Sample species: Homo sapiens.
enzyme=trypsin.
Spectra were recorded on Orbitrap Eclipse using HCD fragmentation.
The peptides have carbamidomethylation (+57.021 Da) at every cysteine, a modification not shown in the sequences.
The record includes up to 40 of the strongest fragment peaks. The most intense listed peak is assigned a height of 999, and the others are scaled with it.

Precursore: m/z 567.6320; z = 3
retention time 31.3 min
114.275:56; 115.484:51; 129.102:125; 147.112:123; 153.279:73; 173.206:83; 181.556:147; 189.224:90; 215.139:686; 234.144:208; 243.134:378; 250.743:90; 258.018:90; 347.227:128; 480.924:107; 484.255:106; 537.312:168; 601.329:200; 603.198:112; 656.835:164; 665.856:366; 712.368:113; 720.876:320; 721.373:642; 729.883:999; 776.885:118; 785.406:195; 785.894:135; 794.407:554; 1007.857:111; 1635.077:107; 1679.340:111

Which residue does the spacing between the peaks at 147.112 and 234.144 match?
Measured gap 87.032 versus residue mass 87.032: a match to serine (S).

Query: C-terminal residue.
K, that is, lysine.

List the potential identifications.
LEQEEQQRLAELSK
Confidence in the match: almost certain
Alternative assignments: n/a

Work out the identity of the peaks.
129.102: y1-H2O, 147.112: y1, 215.139: a2, 234.144: y2, 243.134: b2, 347.227: y3, 601.329: y10(2+), 656.835: y11-H2O(2+), 665.856: y11(2+), 720.876: y12-H2O(2+), 721.373: y12-NH3(2+), 729.883: y12(2+), 785.406: y13-H2O(2+), 785.894: y13-NH3(2+), 794.407: y13(2+)

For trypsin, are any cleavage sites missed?
Yes, 1; the enzyme did not cut after R8.

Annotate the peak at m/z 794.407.
What appears at m/z 794.407 is y13(2+), namely the last 13 residues (EQEEQQRLAELSK), charge 2+.

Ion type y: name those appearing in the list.
y1, y2, y3, y10, y11, y12 and y13.

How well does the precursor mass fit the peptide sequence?
Against the calculated m/z of 567.6320, the error is +0.1 ppm.